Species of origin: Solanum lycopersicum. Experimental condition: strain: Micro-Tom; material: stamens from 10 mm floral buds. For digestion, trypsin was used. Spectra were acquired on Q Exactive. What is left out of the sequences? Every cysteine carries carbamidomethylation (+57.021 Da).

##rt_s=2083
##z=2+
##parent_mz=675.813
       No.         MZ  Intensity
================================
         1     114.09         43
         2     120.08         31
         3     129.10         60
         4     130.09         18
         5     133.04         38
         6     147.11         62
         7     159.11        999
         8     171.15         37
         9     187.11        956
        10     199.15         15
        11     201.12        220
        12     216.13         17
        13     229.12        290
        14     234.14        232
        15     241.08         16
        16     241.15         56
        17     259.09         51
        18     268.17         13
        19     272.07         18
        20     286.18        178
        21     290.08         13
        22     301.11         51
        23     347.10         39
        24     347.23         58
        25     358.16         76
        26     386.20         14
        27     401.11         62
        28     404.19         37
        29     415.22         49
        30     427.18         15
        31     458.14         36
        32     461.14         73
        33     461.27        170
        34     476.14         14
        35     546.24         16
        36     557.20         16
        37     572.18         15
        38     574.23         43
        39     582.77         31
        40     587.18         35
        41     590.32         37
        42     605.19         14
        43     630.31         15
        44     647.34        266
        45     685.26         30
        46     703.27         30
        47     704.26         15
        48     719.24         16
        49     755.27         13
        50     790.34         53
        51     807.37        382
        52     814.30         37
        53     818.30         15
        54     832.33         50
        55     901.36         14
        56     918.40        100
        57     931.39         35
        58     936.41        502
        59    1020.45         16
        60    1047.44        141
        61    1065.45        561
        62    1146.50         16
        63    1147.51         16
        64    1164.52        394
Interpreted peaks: 147.11 = y1 | 234.14 = y2 | 347.23 = y3 | 461.27 = y4 | 590.32 = y5 | 647.34 = y6 | 807.37 = y7 | 404.19 = y7²⁺ | 936.41 = y8 | 1065.45 = y9 | 1164.52 = y10 | 582.77 = y10²⁺ | 187.11 = b2 | 286.18 = b3 | 415.22 = b4 | 129.10 = y1-H2O | 130.09 = y1-NH3 | 216.13 = y2-H2O | 630.31 = y6-NH3 | 790.34 = y7-NH3 | 918.40 = y8-H2O | 1047.44 = y9-H2O | 1146.50 = y10-H2O | 268.17 = b3-H2O | 159.11 = a2 | 171.15 = internal-VV-CO | 199.15 = internal-VV | 201.12 = internal-IS | 229.12 = internal-VE | 241.08 = internal-EE-H2O | 259.09 = internal-EE | 272.07 = internal-EC-H2O | 290.08 = internal-EC | 301.11 = internal-GEN | 347.10 = internal-ECG | 358.16 = internal-VEE | 461.14 = internal-CGEN | 476.14 = internal-EECG | 133.04 = Imm-C(cam) | 1147.51 = y10-H2O iso1
Assignment: SVVEECGENISK (almost certain)
Molecular formula: C54H91N15O23S
Calculated mass: 1349.6133 Da
Intensity explained: 90%
Bond coverage: 10 of 11
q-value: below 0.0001
Organism: Solanum lycopersicum
Observed mass: 1349.611 Da